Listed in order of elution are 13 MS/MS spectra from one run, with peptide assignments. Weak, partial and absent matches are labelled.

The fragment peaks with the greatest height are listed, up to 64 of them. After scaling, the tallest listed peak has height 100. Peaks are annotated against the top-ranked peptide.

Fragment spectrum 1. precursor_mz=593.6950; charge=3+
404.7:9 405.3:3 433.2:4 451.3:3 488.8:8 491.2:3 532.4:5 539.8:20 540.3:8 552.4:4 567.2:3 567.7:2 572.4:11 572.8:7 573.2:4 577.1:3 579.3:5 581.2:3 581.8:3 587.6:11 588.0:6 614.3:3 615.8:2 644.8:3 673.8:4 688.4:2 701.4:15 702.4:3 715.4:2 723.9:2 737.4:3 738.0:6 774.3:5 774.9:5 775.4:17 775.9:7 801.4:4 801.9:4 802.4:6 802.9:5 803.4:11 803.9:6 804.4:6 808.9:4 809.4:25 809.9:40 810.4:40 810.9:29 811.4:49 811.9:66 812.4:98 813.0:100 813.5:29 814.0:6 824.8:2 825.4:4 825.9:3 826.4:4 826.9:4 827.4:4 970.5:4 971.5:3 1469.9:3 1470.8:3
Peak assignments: y5 (491.2), y7 (701.4), b2 (433.2), b3 (532.4), b5(2+) (539.8), b8(2+) (688.4), b9(2+) (723.9), b11(2+) (803.4), a2 (405.3), y7+i (702.4)
Possible identities:
#1 [TMTpro]-GAVNK[TMTpro]PLSATGR (prob. 0.90)

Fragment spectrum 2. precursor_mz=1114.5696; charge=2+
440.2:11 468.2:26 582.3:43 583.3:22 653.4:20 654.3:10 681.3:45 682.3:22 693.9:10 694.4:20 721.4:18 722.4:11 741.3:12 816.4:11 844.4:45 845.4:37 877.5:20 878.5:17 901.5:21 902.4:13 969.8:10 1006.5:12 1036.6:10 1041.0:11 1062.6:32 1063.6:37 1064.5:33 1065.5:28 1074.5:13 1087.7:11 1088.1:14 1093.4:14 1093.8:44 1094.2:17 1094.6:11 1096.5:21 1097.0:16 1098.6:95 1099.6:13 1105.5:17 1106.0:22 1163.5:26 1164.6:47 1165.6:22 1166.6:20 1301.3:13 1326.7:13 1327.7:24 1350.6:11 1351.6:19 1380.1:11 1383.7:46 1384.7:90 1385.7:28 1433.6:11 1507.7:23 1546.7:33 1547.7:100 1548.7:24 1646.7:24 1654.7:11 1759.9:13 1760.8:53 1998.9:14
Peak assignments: y6 (721.4), y8 (877.5), y9 (1006.5), y10 (1063.6), y11 (1164.6), y12 (1327.7), y13 (1384.7), y14 (1547.7), y15 (1646.7), y16 (1760.8), b1 (468.2), b2 (582.3), b3 (681.3), b4 (844.4), b5 (901.5), b9 (1351.6), b11 (1507.7), b12 (1654.7), a1 (440.2), a3 (653.4), a4 (816.4), a6 (1036.6), precursor-H2O(2+) (1105.5), b3+i (682.3), y6+i (722.4), b5+i (902.4), y13+i (1385.7), y14+i (1548.7)
Possible identities:
#1 [TMTpro]-YNVYGYTGQ[Deamidated]GVFSNVVR (prob. 0.95)

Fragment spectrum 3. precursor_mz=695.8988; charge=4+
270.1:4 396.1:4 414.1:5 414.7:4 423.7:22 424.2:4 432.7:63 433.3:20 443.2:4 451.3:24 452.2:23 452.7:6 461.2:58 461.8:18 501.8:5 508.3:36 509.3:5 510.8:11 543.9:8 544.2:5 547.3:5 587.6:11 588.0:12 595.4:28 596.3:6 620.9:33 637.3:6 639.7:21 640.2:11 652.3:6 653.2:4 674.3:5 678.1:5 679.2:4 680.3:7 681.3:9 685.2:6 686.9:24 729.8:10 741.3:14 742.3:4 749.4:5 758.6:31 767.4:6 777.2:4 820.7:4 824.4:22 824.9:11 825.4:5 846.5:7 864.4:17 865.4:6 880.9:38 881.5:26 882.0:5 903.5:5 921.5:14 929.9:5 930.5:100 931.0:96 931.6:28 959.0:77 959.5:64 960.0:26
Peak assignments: y1 (451.3), y2 (508.3), y3 (595.4), y4 (652.3), y6 (864.4), y6(2+) (432.7), y7 (921.5), y7(2+) (461.2), y8(2+) (510.8), y18(3+) (686.9), b7(2+) (547.3), b13(2+) (824.9), b14(2+) (880.9), b15(2+) (930.5), b16(2+) (959.0), y1-H2O (433.3), y5-H2O (749.4), y6-H2O (846.5), y7-H2O (903.5), y2+i (509.3), y3+i (596.3), y6+i (865.4)
Possible identities:
#1 [TMTpro]-GLTFTLRPGEVTALVGPN[Deamidated]GSGK[TMTpro] (prob. 0.98)

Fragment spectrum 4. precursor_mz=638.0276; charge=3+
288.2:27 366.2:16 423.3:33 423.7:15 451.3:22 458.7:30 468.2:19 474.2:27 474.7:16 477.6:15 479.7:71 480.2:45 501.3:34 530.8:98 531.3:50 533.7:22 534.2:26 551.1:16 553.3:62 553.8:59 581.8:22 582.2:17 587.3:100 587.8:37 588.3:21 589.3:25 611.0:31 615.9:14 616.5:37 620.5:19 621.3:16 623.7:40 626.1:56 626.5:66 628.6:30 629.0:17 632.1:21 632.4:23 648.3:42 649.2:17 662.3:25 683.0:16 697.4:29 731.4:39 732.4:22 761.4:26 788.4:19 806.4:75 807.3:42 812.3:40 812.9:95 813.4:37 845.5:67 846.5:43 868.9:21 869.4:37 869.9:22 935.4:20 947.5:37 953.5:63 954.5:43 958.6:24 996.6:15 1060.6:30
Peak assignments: y2 (288.2), y4 (501.3), y5 (648.3), y7 (806.4), y8 (953.5), y9(2+) (533.7), b4 (731.4), b5 (845.5), b6 (958.6), b7(2+) (553.3), b12(2+) (812.9), b13(2+) (869.4), y7-H2O (788.4), b8(2+) or y10-H2O(2+) (581.8), b3 or b9(2+) (632.4), y5+i (649.2), y7+i (807.3), b5+i (846.5), y8+i (954.5)
Possible identities:
#1 [TMTpro]-VLDVNLM[Oxidation]GTFNVIR isolated at M+1 (prob. 0.99)

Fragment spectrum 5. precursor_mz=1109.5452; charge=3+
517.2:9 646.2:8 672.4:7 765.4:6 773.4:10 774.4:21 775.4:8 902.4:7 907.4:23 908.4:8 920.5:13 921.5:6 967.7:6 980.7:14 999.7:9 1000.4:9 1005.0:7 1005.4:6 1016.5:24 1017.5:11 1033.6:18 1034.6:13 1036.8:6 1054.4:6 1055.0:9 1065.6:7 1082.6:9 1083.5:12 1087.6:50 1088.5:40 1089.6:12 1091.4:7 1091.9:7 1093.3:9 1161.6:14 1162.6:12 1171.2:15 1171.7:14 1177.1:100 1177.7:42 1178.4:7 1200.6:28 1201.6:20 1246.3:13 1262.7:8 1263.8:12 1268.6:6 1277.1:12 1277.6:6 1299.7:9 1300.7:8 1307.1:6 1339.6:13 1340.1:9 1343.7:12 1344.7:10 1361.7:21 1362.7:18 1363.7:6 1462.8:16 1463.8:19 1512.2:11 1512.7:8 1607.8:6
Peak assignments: y4 (517.2), y5 (646.2), y7 (774.4), y9 (1017.5), y10 (1088.5), y11 (1201.6), y21(2+) (1083.5), y24(2+) (1277.6), b4 (773.4), b5 (920.5), b6 (1033.6), b7 (1161.6), b8 (1262.7), b9 (1361.7), b21(2+) (1277.1), b26(2+) (1512.2), y9-NH3 (1000.4), b9-H2O (1343.7), b16-H2O(2+) (1005.0), b10 or b25(2+) (1462.8), y7+i (775.4), b5+i (921.5), b6+i (1034.6), y10+i (1089.6), b7+i (1162.6), b9-H2O+i (1344.7), b9+i (1362.7)
Possible identities:
#1 [TMTpro]-SYFAFLQTVTGSGM[Oxidation]SEVIAN[Deamidated]QGAENVER (prob. 0.30)
#2 [TMTpro]-SYFAFLQ[Deamidated]TVTGSGM[Oxidation]SEVIANQGAENVER (prob. 0.25)
#3 [TMTpro]-SYFAFLQTVTGSGM[Oxidation]SEVIANQGAENVER isolated at M+1 (prob. 0.10)
#4 [TMTpro]-SYFAFLQTVTGSGM[Oxidation]SEVIANQ[Deamidated]GAENVER (prob. 0.05)

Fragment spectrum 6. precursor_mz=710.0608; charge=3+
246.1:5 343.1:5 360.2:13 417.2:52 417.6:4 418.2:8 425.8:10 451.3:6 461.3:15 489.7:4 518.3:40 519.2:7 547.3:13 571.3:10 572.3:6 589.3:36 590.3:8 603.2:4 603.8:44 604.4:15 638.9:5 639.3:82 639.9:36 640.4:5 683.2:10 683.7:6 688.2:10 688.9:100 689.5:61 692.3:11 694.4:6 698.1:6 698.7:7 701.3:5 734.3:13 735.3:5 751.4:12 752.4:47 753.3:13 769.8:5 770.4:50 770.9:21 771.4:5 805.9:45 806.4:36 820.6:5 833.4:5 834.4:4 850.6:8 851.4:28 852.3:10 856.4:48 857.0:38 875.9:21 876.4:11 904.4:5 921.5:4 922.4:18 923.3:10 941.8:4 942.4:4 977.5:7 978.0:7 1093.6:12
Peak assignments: y2 (246.1), y3 (360.2), y4 (417.2), y5 (518.3), y6 (589.3), y7 (752.4), y8 (851.4), y9 (922.4), y14(2+) (689.5), b4 (751.4), b5 (850.6), b5(2+) (425.8), b6 (921.5), b8 (1093.6), b8(2+) (547.3), b9(2+) (603.8), b10(2+) (639.3), b11(2+) (688.9), b12(2+) (770.4), b13(2+) (805.9), b14(2+) (856.4), b17(2+) (977.5), y6-H2O (571.3), y7-H2O (734.3), y8-H2O (833.4), b15-H2O(2+) (875.9), y5+i (519.2), y6+i (590.3), y7+i (753.3), y8+i (852.3), y9+i (923.3)
Possible identities:
#1 [TMTpro]-YALVVAGDIAVYATGNAR (prob. 0.99)

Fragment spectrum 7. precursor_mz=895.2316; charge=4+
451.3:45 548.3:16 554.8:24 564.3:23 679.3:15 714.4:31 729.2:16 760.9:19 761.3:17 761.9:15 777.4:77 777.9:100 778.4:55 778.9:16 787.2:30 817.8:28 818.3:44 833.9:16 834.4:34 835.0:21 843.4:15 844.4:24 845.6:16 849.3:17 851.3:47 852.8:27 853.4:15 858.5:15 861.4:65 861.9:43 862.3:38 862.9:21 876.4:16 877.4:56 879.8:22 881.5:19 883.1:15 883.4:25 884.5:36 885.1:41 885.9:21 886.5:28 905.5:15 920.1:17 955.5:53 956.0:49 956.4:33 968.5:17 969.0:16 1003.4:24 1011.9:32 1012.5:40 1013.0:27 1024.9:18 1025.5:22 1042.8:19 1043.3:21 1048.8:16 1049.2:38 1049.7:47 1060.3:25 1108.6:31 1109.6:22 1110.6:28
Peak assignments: y1 (451.3), y2 (883.4), y11(2+) (955.5), y12(2+) (1011.9), b3 (714.4), b7 (1108.6), b11(2+) (777.9), b12(2+) (834.4), b13(2+) (884.5), y17(3+) or y9(2+) (861.4), y4-NH3 or b17(2+) (1110.6), b7+i (1109.6)
Possible identities:
#1 [TMTpro]-M[Oxidation]YVPALIFGQLLTSSNYDDDEK[TMTpro]K[TMTpro] isolated at M+2 (prob. 0.75)
#2 [TMTpro]-M[Oxidation]YVPALIFGQLLTSSN[Deamidated]YDDDEK[TMTpro]K[TMTpro] isolated at M+1 (prob. 0.20)
Either deamidation, or the instrument picked a heavier isotope.

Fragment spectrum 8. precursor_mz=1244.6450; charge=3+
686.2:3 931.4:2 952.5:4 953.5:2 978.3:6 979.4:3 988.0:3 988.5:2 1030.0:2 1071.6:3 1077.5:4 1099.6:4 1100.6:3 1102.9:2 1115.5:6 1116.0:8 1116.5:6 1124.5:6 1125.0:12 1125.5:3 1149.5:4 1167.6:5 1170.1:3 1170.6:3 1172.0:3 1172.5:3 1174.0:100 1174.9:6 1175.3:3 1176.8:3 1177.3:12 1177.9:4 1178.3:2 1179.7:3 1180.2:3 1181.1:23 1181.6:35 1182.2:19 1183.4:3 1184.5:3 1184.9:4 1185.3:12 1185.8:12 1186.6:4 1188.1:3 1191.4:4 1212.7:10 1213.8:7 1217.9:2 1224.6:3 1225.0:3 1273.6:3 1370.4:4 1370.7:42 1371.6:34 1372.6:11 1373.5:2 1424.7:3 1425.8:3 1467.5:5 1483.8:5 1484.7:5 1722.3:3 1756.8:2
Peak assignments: y8 (978.3), y9 (1077.5), y11 (1273.6), y12 (1370.7), y13 (1483.8), y16 (1756.8), b5 (952.5), b6 (1099.6), b7 (1212.7), b9 (1424.7), b13(2+) (931.4), b14(2+) (988.0), b17(2+) (1125.0), b18(2+) (1181.6), a6 (1071.6), b17-NH3(2+) or b17-H2O(2+) (1116.0), b5+i (953.5), y8+i (979.4), b6+i (1100.6), b7+i (1213.8), y12+i (1371.6), b9+i (1425.8), y13+i (1484.7)
Possible identities:
#1 [TMTpro]-LC[Carbamidomethyl]FQVFLPDEHGNLTTALPPVVSNPIYDNR isolated at M+1 (prob. 0.90)

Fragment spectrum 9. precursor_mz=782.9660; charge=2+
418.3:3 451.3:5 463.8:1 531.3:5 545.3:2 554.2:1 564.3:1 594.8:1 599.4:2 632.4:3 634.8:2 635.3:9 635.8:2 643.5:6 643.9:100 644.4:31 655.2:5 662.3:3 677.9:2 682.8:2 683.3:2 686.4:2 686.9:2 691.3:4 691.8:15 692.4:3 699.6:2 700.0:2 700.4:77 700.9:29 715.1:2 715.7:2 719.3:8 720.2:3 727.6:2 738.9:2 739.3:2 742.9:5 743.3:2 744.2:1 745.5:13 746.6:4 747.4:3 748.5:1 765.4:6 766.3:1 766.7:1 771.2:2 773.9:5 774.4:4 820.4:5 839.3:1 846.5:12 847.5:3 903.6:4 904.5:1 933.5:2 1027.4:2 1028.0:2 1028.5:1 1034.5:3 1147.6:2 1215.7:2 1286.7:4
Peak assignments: y6 (662.3), y7 (719.3), y8 (820.4), y10 (1034.5), y11 (1147.6), b1 (418.3), b2 (531.3), b3 (632.4), b4 (745.5), b5 (846.5), b6 (903.6), b9 (1215.7), b10 (1286.7), precursor-H2O(2+) (773.9), y7+i (720.2), b4+i (746.6), b5+i (847.5), b6+i (904.5)
Possible identities:
#1 [TMTpro]-IITLTGPTNAIF (prob. 0.99)

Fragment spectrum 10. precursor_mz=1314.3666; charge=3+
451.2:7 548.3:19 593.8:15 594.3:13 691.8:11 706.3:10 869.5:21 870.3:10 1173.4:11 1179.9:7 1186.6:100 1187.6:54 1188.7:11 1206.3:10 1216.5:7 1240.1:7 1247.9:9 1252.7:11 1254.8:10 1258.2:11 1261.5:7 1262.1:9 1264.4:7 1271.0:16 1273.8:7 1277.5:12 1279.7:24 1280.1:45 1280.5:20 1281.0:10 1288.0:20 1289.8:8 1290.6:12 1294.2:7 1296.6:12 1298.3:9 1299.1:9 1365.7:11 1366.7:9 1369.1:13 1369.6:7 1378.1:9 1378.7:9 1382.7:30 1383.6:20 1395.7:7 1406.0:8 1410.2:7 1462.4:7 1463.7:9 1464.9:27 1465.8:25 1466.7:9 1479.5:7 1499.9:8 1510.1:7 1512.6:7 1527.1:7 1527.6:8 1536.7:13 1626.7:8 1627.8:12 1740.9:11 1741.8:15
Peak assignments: y1 (451.2), y2 (548.3), y5 (869.5), y8 (1186.6), y8(2+) (593.8), y10 (1382.7), y10(2+) (691.8), y21(2+) (1288.0), b10 (1252.7), b11 (1365.7), b12 (1464.9), b13 (1627.8), b14 (1740.9), b22(2+) (1280.1), b24(2+) (1378.1), b27(2+) (1536.7), b21-H2O(2+) (1206.3), a3 (594.3), y5+i (870.3), y8+i (1187.6), b11+i (1366.7), y10+i (1383.6), b12+i (1465.8), b14+i (1741.8)
Possible identities:
#1 [TMTpro]-GIFTGSSGLQIVYLSGTESLNEPVPGYSFSPK[TMTpro] isolated at M+1 (prob. 0.85)
#2 [TMTpro]-GIFTGSSGLQIVYLSGTESLN[Deamidated]EPVPGYSFSPK[TMTpro] (prob. 0.05)
Either deamidation, or the instrument picked a heavier isotope.

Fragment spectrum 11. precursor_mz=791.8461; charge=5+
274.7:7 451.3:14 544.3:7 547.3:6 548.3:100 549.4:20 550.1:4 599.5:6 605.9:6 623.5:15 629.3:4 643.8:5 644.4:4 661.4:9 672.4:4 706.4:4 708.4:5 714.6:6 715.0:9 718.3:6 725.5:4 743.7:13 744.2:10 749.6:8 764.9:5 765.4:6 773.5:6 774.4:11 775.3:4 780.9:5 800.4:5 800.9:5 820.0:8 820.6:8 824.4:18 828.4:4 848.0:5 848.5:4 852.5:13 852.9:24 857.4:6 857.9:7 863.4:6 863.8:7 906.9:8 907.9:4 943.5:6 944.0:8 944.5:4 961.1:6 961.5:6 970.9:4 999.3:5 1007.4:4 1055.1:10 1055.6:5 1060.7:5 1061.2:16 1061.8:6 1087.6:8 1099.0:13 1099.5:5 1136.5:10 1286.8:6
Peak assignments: y1 (451.3), y2 (548.3), y2(2+) (274.7), y3 (661.4), y4 (774.4), y13(2+) (906.9), y14(2+) (970.9), b12(2+) (944.0), b13(2+) (1007.4), y3-NH3 (644.4), y7-H2O (1055.6), y2+i (549.4), y4+i (775.3)
Possible identities:
#1 [TMTpro]-K[TMTpro]VLTYSDLANTAQQSETFQFLADILPK[TMTpro] isolated at M+1 (prob. 0.98)

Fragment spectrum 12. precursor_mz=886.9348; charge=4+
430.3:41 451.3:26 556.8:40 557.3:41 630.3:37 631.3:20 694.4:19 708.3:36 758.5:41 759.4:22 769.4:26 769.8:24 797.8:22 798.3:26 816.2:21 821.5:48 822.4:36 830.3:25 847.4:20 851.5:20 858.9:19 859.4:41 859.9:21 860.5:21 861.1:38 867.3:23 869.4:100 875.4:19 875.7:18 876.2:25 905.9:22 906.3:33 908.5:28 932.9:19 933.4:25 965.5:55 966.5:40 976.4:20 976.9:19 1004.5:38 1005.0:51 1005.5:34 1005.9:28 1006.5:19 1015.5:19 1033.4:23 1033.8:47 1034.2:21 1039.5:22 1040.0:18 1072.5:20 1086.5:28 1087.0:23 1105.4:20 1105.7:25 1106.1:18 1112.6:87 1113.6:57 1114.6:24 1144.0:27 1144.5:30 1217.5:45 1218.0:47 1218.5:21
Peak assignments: y4 (430.3), y6 (630.3), y7 (758.5), y9 (1015.5), y12(2+) (694.4), y15(2+) (859.4), y16(2+) (932.9), y17(2+) (976.4), y18(2+) (1005.0), y19(2+) (1086.5), b3 (708.3), b4 (821.5), b5 (908.5), b6 (965.5), y10(2+) or b7(2+) (556.8), y10 or b7 (1112.6), y20(2+) or b17-H2O(2+) (1144.0), b18(2+) or y21(2+) (1217.5), y6+i (631.3), y7+i (759.4), b6+i (966.5)
Possible identities:
#1 [TMTpro]-GQW[Dioxidation]LSGFFDYGSFSEIM[Oxidation]QPWAQTVVVGR (prob. 0.85)

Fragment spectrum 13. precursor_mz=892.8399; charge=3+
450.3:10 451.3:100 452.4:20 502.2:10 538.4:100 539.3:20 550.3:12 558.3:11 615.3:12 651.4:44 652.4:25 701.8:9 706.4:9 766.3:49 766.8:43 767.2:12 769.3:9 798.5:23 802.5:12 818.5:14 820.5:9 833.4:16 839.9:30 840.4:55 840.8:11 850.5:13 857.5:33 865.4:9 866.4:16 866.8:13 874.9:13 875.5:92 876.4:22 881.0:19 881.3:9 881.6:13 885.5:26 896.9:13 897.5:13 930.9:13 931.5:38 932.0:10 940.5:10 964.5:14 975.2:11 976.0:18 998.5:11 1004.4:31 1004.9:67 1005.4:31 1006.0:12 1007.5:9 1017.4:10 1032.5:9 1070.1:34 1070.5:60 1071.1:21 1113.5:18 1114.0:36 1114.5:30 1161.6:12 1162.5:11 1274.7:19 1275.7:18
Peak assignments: y1 (451.3), y2 (538.4), y3 (651.4), y4 (798.5), y5 (885.5), y6 (998.5), b5 (818.5), b6 (931.5), b7 (1032.5), b8 (1161.6), b11(2+) (766.3), b12(2+) (840.4), b13(2+) (896.9), b14(2+) (940.5), b16(2+) (1070.5), b17(2+) (1114.0), y9(2+) or b10(2+) (701.8), y8 or b9 (1274.7), y1+i (452.4), y2+i (539.3), b8+i (1162.5)
Possible identities:
#1 [TMTpro]-QSVQALTEIQEFISFISK[TMTpro] (prob. 0.99)

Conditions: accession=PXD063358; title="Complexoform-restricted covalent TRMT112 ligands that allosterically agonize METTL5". The sample derives from Homo sapiens. Conditions of this sample: strain: Ramos; material: cells; extract: streptavidin enrichment of probe-labelled proteins (protein-directed ABPP); method: TMT multiplex, MS3, Orbitrap; multiplexed conditions: DMSO or competitors FWG-1A, FWG-1B, FWG-2A, FWG-2B (50 µM, 3 h) followed by alkyne probes FWG-3A, FWG-3B, FWG-4A, FWG-4B (10 µM, 1 h); fraction: 10. The digesting enzyme was trypsin. The fragments were produced by CID. Fragment m/z values are accurate only to about 0.5.